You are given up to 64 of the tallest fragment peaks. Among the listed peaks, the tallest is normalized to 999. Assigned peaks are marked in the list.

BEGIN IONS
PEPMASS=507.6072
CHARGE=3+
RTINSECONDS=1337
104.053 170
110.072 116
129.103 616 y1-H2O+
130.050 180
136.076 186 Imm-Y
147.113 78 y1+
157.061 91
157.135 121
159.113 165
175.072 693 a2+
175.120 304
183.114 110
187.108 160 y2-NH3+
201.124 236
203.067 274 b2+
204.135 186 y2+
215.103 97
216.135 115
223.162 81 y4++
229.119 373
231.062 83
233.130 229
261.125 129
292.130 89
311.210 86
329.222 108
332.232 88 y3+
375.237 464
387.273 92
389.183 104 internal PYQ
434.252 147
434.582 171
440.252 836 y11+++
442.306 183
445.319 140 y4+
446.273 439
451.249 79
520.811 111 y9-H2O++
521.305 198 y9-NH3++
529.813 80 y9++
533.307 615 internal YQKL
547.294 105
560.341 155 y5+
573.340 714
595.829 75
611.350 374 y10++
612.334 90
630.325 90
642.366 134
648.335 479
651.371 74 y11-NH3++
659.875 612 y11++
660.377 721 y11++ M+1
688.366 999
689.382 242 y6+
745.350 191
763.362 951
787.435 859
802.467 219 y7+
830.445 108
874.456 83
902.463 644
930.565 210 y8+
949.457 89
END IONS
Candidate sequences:
#1 DSPYQKLEDLKGK, probability 99%
Modifications: none | Calculated mass: 1519.7882 Da | Mass error: +7.6 ppm | Share of listed intensity explained: 41% | Bonds covered: 11 of 12 | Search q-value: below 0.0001 | Protein's organism: Nitratidesulfovibrio vulgaris | Neutral mass: 1519.800 Da

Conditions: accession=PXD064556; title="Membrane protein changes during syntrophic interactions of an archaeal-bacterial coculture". The study's record names Nitratidesulfovibrio vulgaris str. Hildenborough and Methanococcus maripaludis S2. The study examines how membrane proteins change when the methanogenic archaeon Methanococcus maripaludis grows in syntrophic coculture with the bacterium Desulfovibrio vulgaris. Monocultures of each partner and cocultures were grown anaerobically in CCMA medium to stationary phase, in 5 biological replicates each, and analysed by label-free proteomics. The sample: material: whole cells; medium: CCMA medium, anaerobic, 37 °C; time: stationary phase. Peptides were produced with trypsin as the protease. Precursors were fragmented using HCD; instrument: Orbitrap Exploris 480.